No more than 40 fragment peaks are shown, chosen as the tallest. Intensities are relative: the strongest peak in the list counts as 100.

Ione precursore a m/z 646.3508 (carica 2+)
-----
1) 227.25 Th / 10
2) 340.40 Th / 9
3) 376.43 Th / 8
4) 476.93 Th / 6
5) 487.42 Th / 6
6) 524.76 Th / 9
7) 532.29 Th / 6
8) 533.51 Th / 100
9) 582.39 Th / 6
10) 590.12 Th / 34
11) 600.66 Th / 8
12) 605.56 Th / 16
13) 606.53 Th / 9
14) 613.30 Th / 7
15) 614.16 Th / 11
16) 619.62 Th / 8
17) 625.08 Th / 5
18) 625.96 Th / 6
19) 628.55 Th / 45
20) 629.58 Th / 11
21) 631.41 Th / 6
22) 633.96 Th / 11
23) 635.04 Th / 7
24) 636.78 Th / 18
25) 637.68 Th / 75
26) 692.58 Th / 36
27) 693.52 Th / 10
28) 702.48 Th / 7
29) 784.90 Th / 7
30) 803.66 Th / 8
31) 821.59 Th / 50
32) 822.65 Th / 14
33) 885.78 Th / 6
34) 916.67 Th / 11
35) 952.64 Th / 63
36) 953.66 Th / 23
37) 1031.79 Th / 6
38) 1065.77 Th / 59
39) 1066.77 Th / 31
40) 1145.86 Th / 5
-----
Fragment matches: 376.43 is y3, 605.56 is y6, 692.58 is y7, 821.59 is y8, 952.64 is y9, 476.93 is y9²⁺, 1065.77 is y10, 533.51 is y10²⁺, 590.12 is y11²⁺, 227.25 is b2, 340.40 is b3, 600.66 is b5, 916.67 is b9, 1145.86 is b11, 803.66 is y8-H2O, 582.39 is b5-H2O, 637.68 is p-H2O²⁺, 693.52 is y7+i, 822.65 is y8+i, 953.66 is y9+i, 1066.77 is y10+i
Interpretation: ILLMESGGDTKK
Probability: 99%
Lower-ranked matches: none close
Modifications: none
Theoretical neutral mass: 1290.6853 Da
Precursor error: +1.3 ppm
Intensity explained: 75%
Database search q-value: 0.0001

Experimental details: Sample: Selaginella moellendorffii. Co-fractionation mass spectrometry of a native protein extract from the spike moss Selaginella moellendorffii to discover conserved protein complexes. One extract from green tissue was separated by size exclusion chromatography and by a triple-column ion exchange series, and each fraction was analysed by LC-MS/MS. Recorded for this sample: run type: fraction series; material: green tissue; extract: native protein extract, size exclusion chromatography; fraction: SEC fraction 20. Digestion enzyme: trypsin. Source instrument: Orbitrap Fusion Lumos. MS2 resolution: low (0.5 m/z tolerance).